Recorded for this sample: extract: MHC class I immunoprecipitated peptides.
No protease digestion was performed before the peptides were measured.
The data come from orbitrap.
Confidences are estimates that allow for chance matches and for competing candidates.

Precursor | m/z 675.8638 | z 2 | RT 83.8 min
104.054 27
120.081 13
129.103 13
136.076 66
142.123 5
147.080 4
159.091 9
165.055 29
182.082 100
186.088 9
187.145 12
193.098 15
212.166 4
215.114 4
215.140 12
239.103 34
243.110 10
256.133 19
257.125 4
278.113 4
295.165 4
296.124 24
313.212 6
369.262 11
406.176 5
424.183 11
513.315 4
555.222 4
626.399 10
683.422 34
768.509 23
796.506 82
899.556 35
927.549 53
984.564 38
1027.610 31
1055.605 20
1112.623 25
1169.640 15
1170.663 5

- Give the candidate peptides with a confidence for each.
  RVLSGLGLMGAGGY
Chance of being right: 99%
Runners-up: none in contention

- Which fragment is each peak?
  - 182.082: y1
- 239.103: y2
- 296.124: y3
- 424.183: y5
- 555.222: y6
- 369.262: b3
- 513.315: b5
- 626.399: b6
- 683.422: b7
- 796.506: b8
- 927.549: b9
- 984.564: b10
- 1055.605: b11
- 1112.623: b12
- 1169.640: b13
- 278.113: y3-H2O
- 768.509: a8
- 899.556: a9
- 1027.610: a11
- 186.088: internal GAG
- 243.110: internal GAGG
- 104.054: Imm-M
- 136.076: Imm-Y

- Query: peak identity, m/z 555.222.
  m/z 555.222 corresponds to y6, i.e. the last 6 residues (MGAGGY), charge 1+.